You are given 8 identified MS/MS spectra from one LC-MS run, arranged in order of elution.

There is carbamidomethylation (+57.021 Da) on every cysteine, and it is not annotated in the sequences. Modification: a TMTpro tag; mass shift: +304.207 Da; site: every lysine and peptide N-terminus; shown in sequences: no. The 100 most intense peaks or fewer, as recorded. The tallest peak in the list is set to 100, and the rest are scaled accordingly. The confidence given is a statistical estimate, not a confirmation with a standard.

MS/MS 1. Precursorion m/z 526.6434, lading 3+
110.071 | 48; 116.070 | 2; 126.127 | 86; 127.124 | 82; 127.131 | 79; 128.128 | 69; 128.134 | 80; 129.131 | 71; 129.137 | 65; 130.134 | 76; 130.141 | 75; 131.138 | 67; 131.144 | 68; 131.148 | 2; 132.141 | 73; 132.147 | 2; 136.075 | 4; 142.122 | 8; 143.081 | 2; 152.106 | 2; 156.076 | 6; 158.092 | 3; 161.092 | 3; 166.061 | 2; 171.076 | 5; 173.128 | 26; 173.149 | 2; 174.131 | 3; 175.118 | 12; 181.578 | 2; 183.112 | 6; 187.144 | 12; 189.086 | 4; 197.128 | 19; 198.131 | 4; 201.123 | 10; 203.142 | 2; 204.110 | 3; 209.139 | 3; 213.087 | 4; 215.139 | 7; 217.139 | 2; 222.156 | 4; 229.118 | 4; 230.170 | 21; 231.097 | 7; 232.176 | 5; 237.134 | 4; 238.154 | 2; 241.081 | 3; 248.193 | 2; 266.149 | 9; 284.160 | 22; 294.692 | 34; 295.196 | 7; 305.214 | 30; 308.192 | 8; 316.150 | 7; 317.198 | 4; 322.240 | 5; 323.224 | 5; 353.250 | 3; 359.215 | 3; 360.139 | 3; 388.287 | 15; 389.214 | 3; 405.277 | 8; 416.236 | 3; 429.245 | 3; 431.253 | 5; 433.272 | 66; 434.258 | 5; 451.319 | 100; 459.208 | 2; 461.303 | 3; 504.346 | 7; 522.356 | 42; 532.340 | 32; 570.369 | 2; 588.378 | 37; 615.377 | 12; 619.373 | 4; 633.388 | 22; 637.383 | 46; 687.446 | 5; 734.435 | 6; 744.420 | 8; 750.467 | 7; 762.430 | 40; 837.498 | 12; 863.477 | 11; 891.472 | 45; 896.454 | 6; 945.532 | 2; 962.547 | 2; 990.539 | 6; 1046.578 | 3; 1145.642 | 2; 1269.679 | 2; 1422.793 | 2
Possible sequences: {"QVTEEVHK": "confident, 99%"}
Peak labels: y1+ = 451.32, y2+ = 588.38, y2++ = 294.69, y3+ = 687.45, y5+ = 945.53, y6+ = 1046.58, y7+ = 1145.64, b1+ = 433.27, b2+ = 532.34, b3+ = 633.39, b4+ = 762.43, b5+ = 891.47, b6+ = 990.54, y2-H2O+ = 570.37, b3-H2O+ = 615.38, b4-H2O+ = 744.42, a1+ = 405.28, a2+ = 504.35, a4+ = 734.44, a5+ = 863.48, a6+ = 962.55, internal VT-CO = 173.13, internal VT-H2O = 183.11, internal VT = 201.12, internal VH-CO = 209.14, internal TE-H2O = 213.09, internal EV = 229.12, internal TE = 231.10, internal VH = 237.13, internal TEE = 360.14, internal VTEE = 459.21, Imm-H = 110.07, tag ion = 305.21, reporter = 126.13, reporter = 127.12, reporter = 127.13, reporter = 128.13, reporter = 128.13, reporter = 129.13, reporter = 129.14, reporter = 130.13, reporter = 130.14, reporter = 131.14, reporter = 131.14, reporter = 131.15, reporter = 132.14, reporter = 132.15, internal VT-CO iso1 = 174.13, y2++ iso1 = 295.20

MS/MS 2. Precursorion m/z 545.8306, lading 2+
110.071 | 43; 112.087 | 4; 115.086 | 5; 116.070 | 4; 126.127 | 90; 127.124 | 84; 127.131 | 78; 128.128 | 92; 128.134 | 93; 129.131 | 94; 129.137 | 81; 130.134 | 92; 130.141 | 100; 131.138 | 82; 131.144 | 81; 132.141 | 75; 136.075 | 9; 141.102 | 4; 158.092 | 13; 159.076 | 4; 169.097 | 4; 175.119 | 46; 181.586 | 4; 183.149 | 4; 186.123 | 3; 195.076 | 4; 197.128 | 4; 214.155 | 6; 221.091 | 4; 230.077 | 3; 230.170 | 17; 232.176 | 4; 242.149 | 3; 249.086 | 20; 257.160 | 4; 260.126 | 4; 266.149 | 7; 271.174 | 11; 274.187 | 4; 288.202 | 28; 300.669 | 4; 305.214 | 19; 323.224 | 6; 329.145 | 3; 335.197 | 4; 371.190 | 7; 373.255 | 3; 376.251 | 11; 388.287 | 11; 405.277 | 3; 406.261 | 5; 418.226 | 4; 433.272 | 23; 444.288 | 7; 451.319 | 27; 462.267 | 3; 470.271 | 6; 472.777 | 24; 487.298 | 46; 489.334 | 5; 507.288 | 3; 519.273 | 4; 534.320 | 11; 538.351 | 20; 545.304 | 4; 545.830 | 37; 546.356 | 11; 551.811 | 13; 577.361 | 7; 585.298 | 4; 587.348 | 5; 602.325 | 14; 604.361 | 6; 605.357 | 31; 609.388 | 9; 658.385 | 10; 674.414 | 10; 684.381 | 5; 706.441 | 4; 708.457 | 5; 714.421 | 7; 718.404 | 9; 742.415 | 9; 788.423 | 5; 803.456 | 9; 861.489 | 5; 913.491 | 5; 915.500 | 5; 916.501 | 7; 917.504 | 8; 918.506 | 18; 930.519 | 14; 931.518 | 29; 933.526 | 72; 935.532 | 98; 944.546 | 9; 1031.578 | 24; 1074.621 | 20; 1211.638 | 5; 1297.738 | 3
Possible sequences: {"AGAVDVVR": "probable, 85%"}
Peak labels: y1+ = 175.12, y2+ = 274.19, y3+ = 373.26, y5+ = 587.35, y6+ = 658.39, b1+ = 376.25, b2+ = 433.27, b5+ = 718.40, y1-NH3+ = 158.09, y2-NH3+ = 257.16, y4-H2O+ = 470.27, a2+ = 405.28, prec++ = 545.83, Imm-R-NH3 = 112.09, tag ion = 305.21, reporter = 126.13, reporter = 127.12, reporter = 127.13, reporter = 128.13, reporter = 128.13, reporter = 129.13, reporter = 129.14, reporter = 130.13, reporter = 130.14, reporter = 131.14, reporter = 131.14, reporter = 132.14

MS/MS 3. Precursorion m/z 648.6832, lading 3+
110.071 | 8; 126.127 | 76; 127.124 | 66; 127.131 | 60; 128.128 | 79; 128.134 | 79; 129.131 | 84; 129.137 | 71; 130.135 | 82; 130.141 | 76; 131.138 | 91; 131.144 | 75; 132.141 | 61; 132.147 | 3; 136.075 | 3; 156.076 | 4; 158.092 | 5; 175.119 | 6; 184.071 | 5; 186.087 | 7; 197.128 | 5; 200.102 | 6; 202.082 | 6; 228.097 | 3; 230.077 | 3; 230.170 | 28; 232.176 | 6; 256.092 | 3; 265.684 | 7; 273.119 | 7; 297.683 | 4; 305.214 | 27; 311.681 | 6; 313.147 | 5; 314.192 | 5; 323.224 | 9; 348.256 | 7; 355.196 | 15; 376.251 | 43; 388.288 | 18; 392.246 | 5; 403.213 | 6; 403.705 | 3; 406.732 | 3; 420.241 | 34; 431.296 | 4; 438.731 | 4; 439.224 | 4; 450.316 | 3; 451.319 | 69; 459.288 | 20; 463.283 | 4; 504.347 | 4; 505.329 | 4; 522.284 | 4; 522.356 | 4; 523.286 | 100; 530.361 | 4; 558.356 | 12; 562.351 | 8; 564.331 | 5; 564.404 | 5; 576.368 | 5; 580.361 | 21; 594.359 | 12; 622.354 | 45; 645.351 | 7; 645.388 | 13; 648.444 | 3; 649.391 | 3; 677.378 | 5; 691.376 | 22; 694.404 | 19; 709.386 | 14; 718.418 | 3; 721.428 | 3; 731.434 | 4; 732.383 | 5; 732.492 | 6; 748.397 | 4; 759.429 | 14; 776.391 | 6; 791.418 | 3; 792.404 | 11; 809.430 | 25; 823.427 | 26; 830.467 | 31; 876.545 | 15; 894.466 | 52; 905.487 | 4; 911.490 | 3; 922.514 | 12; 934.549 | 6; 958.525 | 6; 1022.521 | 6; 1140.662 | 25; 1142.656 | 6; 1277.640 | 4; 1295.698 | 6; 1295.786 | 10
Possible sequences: {"AM(ox)VSNAQLDNEK": "confident, 99%"}
Peak labels: y1+ = 451.32, y2+ = 580.36, y3+ = 694.40, y4+ = 809.43, y5+ = 922.51, b1+ = 376.25, b2+ = 523.29, b3+ = 622.35, b4+ = 709.39, b5+ = 823.43, b6+ = 894.47, b7+ = 1022.52, y2-H2O+ = 562.35, y3-NH3+ = 677.38, y4-H2O+ = 791.42, y4-NH3+ = 792.40, y5-NH3+ = 905.49, y11-NH3++ = 776.39, b2-CH4SO+ = 459.29, b3-CH4SO+ = 558.36, b4-CH4SO+ = 645.39, b4-H2O+ = 691.38, b5-CH4SO+ = 759.43, b6-CH4SO+ = 830.47, b7-CH4SO+ = 958.53, a1+ = 348.26, a3+ = 594.36, internal NA-CO = 158.09, internal SN-H2O = 184.07, internal NA = 186.09, internal AQ = 200.10, internal SN = 202.08, internal DN = 230.08, internal SNA = 273.12, tag ion = 305.21, reporter = 126.13, reporter = 127.12, reporter = 127.13, reporter = 128.13, reporter = 128.13, reporter = 129.13, reporter = 129.14, reporter = 130.14, reporter = 130.14, reporter = 131.14, reporter = 131.14, reporter = 132.14, reporter = 132.15

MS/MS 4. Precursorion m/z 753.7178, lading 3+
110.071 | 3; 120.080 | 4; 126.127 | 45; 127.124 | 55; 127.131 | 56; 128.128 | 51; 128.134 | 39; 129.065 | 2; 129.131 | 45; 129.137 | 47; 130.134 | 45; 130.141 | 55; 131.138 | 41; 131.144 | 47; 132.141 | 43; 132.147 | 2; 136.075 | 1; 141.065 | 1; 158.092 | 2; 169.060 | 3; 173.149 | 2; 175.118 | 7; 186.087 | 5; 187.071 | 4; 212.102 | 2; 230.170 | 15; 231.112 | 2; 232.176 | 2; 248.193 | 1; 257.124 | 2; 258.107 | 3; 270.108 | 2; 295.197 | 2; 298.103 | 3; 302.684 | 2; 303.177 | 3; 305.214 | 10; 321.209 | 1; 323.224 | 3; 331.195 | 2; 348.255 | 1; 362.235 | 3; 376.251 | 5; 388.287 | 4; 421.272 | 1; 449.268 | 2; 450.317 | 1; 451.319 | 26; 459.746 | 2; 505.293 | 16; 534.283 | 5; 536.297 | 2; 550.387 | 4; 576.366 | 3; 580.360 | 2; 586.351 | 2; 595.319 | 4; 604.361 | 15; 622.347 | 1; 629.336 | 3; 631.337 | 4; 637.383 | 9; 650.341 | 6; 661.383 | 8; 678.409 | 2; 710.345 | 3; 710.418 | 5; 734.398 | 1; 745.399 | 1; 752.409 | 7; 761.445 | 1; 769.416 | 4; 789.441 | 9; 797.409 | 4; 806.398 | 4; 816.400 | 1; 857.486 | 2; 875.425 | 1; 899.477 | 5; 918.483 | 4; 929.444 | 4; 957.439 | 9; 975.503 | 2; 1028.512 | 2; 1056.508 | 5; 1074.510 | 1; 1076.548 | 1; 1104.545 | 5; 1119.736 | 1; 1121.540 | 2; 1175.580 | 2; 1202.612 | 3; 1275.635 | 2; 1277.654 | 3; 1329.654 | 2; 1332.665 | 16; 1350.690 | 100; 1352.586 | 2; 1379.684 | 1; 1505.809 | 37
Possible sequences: {"AEVGQEGEAGQFDGEK": "confident, 99%"}
Peak labels: y1+ = 451.32, y2+ = 580.36, y3+ = 637.38, y5+ = 899.48, b1+ = 376.25, b2+ = 505.29, b3+ = 604.36, b4+ = 661.38, b5+ = 789.44, b6+ = 918.48, b7+ = 975.50, b8+ = 1104.55, b9+ = 1175.58, y4-H2O+ = 734.40, b3-H2O+ = 586.35, a1+ = 348.26, a3+ = 576.37, a5+ = 761.45, a8+ = 1076.55, internal AGQ = 257.12, internal GEA = 258.11, Imm-F = 120.08, tag ion = 305.21, reporter = 126.13, reporter = 127.12, reporter = 127.13, reporter = 128.13, reporter = 128.13, reporter = 129.13, reporter = 129.14, reporter = 130.13, reporter = 130.14, reporter = 131.14, reporter = 131.14, reporter = 132.14, reporter = 132.15

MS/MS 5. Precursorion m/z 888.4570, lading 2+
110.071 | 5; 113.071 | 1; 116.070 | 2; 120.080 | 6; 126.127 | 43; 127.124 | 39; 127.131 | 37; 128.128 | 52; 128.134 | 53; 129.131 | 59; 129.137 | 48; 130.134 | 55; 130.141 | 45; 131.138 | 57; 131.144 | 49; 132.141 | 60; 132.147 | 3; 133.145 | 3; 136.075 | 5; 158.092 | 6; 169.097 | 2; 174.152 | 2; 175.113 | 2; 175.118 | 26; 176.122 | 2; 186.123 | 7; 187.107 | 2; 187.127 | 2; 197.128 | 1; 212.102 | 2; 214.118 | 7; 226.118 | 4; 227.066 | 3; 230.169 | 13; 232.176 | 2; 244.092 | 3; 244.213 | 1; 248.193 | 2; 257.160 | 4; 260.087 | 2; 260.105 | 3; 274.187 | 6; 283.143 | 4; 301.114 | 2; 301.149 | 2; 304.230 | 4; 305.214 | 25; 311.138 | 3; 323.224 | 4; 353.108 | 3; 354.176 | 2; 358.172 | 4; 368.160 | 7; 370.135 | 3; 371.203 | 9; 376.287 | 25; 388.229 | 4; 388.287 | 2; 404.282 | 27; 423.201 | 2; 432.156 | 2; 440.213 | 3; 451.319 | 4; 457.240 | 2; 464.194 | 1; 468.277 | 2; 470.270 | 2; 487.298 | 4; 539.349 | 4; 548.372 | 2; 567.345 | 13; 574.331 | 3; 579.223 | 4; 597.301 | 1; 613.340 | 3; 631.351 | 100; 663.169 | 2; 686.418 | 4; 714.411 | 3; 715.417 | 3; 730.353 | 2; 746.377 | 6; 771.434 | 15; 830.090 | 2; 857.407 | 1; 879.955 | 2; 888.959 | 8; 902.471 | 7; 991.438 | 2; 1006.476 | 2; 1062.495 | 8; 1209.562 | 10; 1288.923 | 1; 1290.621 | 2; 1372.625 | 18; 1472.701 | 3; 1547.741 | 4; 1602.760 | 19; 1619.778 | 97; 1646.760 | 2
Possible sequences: {"VYFGMQDGSVNVR": "confident, 99%"}
Peak labels: y1+ = 175.12, y2+ = 274.19, y3+ = 388.23, y4+ = 487.30, y5+ = 574.33, y6+ = 631.35, y7+ = 746.38, y10+ = 1062.50, y11+ = 1209.56, y12+ = 1372.63, b1+ = 404.28, b2+ = 567.35, b3+ = 714.41, b4+ = 771.43, b5+ = 902.47, y1-NH3+ = 158.09, y2-NH3+ = 257.16, y3-NH3+ = 371.20, y4-NH3+ = 470.27, y6-H2O+ = 613.34, y8-NH3+ = 857.41, a1+ = 376.29, a2+ = 539.35, a3+ = 686.42, internal SV-H2O = 169.10, internal VN-CO = 186.12, internal SV = 187.11, internal VN = 214.12, internal QD = 244.09, internal DGS = 260.09, internal MQ = 260.11, internal YF-CO = 283.14, internal QDG = 301.11, internal SVN = 301.15, internal YF = 311.14, internal GSVN = 358.17, internal YFG = 368.16, internal GMQD = 432.16, internal FGMQ = 464.19, Imm-F = 120.08, Imm-Y = 136.08, tag ion = 305.21, reporter = 126.13, reporter = 127.12, reporter = 127.13, reporter = 128.13, reporter = 128.13, reporter = 129.13, reporter = 129.14, reporter = 130.13, reporter = 130.14, reporter = 131.14, reporter = 131.14, reporter = 132.14, reporter = 132.15, reporter = 133.15, y1+ iso1 = 176.12, internal VN-CO iso1 = 187.13

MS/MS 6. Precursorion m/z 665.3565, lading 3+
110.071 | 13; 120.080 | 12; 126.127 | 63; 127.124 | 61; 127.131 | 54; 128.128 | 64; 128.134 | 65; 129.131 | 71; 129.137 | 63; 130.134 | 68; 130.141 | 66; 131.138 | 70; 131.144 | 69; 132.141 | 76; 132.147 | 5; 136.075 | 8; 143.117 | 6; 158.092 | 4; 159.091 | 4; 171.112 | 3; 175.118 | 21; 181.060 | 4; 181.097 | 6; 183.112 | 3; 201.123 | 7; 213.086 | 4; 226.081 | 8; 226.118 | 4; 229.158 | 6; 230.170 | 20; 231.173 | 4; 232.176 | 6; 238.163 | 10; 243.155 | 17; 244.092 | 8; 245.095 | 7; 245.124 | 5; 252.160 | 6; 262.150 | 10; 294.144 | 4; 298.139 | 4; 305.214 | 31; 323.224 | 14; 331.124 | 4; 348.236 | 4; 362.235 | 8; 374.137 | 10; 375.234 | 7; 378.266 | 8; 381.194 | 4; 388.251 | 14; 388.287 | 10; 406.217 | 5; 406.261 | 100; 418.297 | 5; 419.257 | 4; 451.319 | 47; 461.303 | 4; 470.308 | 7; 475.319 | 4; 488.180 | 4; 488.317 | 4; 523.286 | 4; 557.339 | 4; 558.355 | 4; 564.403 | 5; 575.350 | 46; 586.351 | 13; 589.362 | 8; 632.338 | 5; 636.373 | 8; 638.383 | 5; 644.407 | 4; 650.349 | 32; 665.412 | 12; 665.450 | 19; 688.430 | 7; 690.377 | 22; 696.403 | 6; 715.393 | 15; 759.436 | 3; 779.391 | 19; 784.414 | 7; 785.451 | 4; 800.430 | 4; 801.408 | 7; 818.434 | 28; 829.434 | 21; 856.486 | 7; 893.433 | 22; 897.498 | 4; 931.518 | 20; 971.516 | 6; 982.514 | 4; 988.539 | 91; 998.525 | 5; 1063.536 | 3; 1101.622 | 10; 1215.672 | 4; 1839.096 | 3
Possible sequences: {"TPM(ox)ENIGLQDSLLSR": "confident, 99%"}
Peak labels: y1+ = 175.12, y2+ = 262.15, y3+ = 375.23, y4+ = 488.32, y5+ = 575.35, y6+ = 690.38, y7+ = 818.43, y8+ = 931.52, y9+ = 988.54, y10+ = 1101.62, y11+ = 1215.67, b1+ = 406.26, b3+ = 650.35, b4+ = 779.39, b5+ = 893.43, b7+ = 1063.54, y1-NH3+ = 158.09, y2-NH3+ = 245.12, y4-H2O+ = 470.31, y5-H2O+ = 557.34, y7-H2O+ = 800.43, y7-NH3+ = 801.41, y9-NH3+ = 971.52, b3-CH4SO+ = 586.35, b3-H2O+ = 632.34, b4-CH4SO+ = 715.39, b5-CH4SO+ = 829.43, a1+ = 378.27, a2+ = 475.32, internal IG-CO = 143.12, internal IG = 171.11, internal SL-H2O = 183.11, internal SL = 201.12, internal EN-H2O = 226.08, internal EN = 244.09, internal PM(ox) = 245.10, internal QDS = 331.12, internal PM(ox)E = 374.14, internal PM(ox)EN = 488.18, tag ion = 305.21, reporter = 126.13, reporter = 127.12, reporter = 127.13, reporter = 128.13, reporter = 128.13, reporter = 129.13, reporter = 129.14, reporter = 130.13, reporter = 130.14, reporter = 131.14, reporter = 131.14, reporter = 132.14, reporter = 132.15

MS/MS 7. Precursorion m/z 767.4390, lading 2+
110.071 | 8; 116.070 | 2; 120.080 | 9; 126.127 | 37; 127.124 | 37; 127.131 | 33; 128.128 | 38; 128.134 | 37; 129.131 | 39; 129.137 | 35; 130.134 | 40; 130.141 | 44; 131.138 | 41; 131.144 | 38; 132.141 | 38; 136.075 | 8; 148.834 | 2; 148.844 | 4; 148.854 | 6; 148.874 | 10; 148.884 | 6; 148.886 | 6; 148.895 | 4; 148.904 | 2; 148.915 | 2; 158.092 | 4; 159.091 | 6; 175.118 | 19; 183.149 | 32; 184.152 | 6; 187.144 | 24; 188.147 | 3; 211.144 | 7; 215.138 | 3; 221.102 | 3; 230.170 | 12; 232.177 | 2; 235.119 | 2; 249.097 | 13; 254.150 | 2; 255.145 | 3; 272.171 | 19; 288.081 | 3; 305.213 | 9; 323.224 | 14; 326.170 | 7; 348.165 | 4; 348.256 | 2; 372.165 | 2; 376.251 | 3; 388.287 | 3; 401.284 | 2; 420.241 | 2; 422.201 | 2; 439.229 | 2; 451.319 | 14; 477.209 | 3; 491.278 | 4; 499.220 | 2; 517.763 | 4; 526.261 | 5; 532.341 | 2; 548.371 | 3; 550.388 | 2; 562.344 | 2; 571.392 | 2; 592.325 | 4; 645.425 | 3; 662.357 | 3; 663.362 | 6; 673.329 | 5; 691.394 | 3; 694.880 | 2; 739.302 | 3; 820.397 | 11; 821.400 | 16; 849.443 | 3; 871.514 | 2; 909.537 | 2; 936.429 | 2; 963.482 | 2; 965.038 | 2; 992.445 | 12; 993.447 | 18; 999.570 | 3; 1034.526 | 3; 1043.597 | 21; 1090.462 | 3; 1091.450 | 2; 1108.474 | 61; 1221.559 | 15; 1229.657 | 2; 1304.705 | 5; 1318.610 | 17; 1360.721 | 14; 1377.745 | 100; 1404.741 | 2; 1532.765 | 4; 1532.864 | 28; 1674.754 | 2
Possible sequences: {"ADTAWNAVLLR": "probable, 90%"}
Peak labels: y1+ = 175.12, y3+ = 401.28, y5+ = 571.39, y7+ = 871.51, y9+ = 1043.60, b1+ = 376.25, b2+ = 491.28, b3+ = 592.33, b4+ = 663.36, b5+ = 849.44, b6+ = 963.48, b7+ = 1034.53, y1-NH3+ = 158.09, b9-NH3+ = 1229.66, a1+ = 348.26, Imm-W = 159.09, tag ion = 305.21, reporter = 126.13, reporter = 127.12, reporter = 127.13, reporter = 128.13, reporter = 128.13, reporter = 129.13, reporter = 129.14, reporter = 130.13, reporter = 130.14, reporter = 131.14, reporter = 131.14, reporter = 132.14

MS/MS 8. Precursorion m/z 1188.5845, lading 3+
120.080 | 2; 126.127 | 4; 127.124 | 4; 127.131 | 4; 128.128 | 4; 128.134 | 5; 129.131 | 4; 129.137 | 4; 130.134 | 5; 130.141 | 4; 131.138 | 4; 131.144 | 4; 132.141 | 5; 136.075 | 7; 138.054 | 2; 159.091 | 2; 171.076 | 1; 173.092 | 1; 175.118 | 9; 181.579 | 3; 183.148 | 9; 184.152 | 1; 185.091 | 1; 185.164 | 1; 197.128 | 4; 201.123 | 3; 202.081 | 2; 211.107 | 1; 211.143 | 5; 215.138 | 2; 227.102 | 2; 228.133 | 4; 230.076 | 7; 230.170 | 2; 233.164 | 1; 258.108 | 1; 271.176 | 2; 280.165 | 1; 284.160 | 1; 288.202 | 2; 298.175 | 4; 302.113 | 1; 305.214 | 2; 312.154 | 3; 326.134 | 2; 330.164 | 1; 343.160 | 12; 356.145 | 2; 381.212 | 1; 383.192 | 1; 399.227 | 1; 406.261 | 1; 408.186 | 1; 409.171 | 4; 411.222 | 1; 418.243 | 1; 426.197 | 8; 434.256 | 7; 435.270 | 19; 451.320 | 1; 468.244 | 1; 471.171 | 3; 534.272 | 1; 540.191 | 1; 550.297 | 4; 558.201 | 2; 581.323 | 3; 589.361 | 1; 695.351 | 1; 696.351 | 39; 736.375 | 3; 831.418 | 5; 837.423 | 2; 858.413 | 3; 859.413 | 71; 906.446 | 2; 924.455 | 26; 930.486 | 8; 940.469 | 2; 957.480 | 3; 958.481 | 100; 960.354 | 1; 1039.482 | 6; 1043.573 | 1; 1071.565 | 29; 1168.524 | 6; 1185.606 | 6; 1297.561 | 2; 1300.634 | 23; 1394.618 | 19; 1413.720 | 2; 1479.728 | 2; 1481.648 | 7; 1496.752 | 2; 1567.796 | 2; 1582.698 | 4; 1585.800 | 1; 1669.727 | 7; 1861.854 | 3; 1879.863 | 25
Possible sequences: {"EFDYVINDLTAVPISTSPEEDSTWDFLR": "confident, 99%"}
Peak labels: y1+ = 175.12, y2+ = 288.20, y3+ = 435.27, y4+ = 550.30, y5+ = 736.38, y6+ = 837.42, y7+ = 924.46, y8+ = 1039.48, y9+ = 1168.52, y10+ = 1297.56, y11+ = 1394.62, y12+ = 1481.65, y13+ = 1582.70, y14+ = 1669.73, y16+ = 1879.86, b1+ = 434.26, b2+ = 581.32, b3+ = 696.35, b4+ = 859.41, b5+ = 958.48, b6+ = 1071.57, b7+ = 1185.61, b8+ = 1300.63, b9+ = 1413.72, b11+ = 1585.80, y2-NH3+ = 271.18, y3-NH3+ = 418.24, y7-H2O+ = 906.45, y16-H2O+ = 1861.85, b5-H2O+ = 940.47, b10-H2O+ = 1496.75, b11-H2O+ = 1567.80, a1+ = 406.26, a4+ = 831.42, a5+ = 930.49, a6+ = 1043.57, internal TA = 173.09, internal PI-CO = 183.15, internal SP = 185.09, internal VP = 197.13, internal IS = 201.12, internal ND-CO = 202.08, internal PI = 211.14, internal LT = 215.14, internal PE = 227.10, internal IN = 228.13, internal ND = 230.08, internal PIS-H2O = 280.17, internal PIS = 298.18, internal WD = 302.11, internal DLT-H2O = 312.15, internal DLT = 330.16, internal IND = 343.16, internal PEE = 356.15, internal PEED = 471.17, internal PEEDS = 558.20, Imm-F = 120.08, Imm-Y = 136.08, Imm-W = 159.09, tag ion = 305.21, reporter = 126.13, reporter = 127.12, reporter = 127.13, reporter = 128.13, reporter = 128.13, reporter = 129.13, reporter = 129.14, reporter = 130.13, reporter = 130.14, reporter = 131.14, reporter = 131.14, reporter = 132.14, internal PI-CO iso1 = 184.15

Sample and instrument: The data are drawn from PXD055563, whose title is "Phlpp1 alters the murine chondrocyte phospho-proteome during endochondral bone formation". The specimen is from Mus musculus. Experimental condition: material: chondrocytes; extract: total protein (unenriched); fraction: 10. Peptides were generated by digestion with trypsin. Instrument | Orbitrap Fusion Lumos.